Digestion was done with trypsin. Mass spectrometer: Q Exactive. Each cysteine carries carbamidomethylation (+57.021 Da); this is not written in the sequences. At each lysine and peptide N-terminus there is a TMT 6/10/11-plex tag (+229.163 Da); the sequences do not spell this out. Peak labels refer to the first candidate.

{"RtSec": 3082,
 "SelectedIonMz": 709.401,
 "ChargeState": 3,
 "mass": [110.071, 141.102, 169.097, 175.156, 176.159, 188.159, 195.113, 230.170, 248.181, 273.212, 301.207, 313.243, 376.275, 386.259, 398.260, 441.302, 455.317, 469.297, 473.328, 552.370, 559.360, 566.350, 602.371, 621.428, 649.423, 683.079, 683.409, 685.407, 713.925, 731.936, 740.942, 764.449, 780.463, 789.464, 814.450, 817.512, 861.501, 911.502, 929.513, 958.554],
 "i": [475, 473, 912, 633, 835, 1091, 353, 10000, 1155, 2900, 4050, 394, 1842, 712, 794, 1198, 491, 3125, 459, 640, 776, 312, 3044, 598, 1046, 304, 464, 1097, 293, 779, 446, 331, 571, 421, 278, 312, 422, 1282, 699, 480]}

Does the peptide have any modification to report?
Yes. On the peptide: phosphorylation on T10.

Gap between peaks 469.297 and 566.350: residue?
They sit 97.053 apart, and that matches proline (P) (residue mass 97.053).

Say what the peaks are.
intact tag (230.170); b1 (301.207); b3 (469.297); y3 (602.371); a1 (273.212); y1 (376.275); y6-H3PO4 (911.502); a3 (441.302); y4-H3PO4 (685.407); internal PPPK (649.423); internal PA (169.097); b2 (398.260); y9-H3PO4(2+) (731.936); b7(2+) (559.360); internal PPK (552.370); y10-H3PO4(2+) (780.463); internal PK (455.317); internal PA-CO (141.102); y8-H3PO4(2+) (683.409); internal PP (195.113); b4 (566.350); internal PAPPPK (817.512); b10-H3PO4(2+) (713.925); y5-H3PO4 (814.450)

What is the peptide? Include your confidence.
- APAPPPKPET[Phospho]PEK (near certain)

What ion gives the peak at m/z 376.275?
The peak at m/z 376.275 belongs to y1, i.e. the last residue (K), charge 1+.

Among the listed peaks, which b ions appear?
b1, b2, b3, b4 and b7.

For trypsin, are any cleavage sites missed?
Missed sites: 0.

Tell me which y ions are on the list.
y1 and y3.